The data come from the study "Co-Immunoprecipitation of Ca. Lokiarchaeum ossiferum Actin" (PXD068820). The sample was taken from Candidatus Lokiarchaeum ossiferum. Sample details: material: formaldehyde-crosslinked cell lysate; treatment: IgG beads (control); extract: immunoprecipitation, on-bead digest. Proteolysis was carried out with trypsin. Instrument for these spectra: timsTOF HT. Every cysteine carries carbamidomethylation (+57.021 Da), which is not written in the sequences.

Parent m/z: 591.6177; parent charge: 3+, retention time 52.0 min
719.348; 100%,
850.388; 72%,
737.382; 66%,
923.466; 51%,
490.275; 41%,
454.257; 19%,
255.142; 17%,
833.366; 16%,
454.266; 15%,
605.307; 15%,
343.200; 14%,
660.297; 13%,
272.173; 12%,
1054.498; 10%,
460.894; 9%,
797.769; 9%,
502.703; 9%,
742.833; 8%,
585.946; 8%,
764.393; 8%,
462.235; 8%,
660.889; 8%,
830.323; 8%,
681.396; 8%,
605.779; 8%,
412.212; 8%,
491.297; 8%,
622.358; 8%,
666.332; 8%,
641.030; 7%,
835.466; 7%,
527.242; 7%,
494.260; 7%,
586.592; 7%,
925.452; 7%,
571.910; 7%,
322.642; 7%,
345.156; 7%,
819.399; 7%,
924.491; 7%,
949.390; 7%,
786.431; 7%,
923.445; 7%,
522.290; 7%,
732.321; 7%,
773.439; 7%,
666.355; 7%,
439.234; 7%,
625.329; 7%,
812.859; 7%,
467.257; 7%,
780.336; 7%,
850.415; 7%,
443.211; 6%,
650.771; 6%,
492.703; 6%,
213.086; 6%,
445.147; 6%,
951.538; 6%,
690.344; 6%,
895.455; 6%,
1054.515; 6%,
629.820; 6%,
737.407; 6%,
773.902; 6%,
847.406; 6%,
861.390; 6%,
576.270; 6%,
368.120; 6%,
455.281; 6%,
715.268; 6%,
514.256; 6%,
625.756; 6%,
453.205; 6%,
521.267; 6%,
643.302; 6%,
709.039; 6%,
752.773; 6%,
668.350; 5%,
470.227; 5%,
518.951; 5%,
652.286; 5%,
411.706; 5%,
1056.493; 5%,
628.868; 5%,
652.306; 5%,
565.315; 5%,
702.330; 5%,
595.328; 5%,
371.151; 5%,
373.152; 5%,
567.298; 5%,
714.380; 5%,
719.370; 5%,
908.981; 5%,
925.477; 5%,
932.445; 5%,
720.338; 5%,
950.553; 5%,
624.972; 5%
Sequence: KDPLPDAWMNDFAPR
Match probability: 0.99
Modifications: none | Molecular formula: C80H117N21O23S | Theoretical neutral mass: 1771.8352 Da | Matched intensity: 49% | Bond coverage: 8 of 14 | Species: Candidatus Lokiarchaeum | Observed mass: 1771.831 Da
Fragment ions:
m/z 213.09: DP internal
m/z 255.14: y2-NH3+
m/z 272.17: y2+
m/z 373.15: DAW internal
m/z 454.27: b4+
m/z 462.24: b8++
m/z 490.28: y4+
m/z 494.26: PLPDA internal
m/z 576.27: b10-NH3++
m/z 585.95: p-NH3+++
m/z 605.31: y5+
m/z 660.30: y11++
m/z 666.36: b6+
m/z 702.33: y6-NH3+
m/z 719.35: y6+
m/z 719.37: b7-H2O+
m/z 737.38: b7+
m/z 742.83: b13-NH3++
m/z 833.37: y7-NH3+
m/z 850.39: y7+
m/z 923.47: b8+
m/z 1054.50: b9+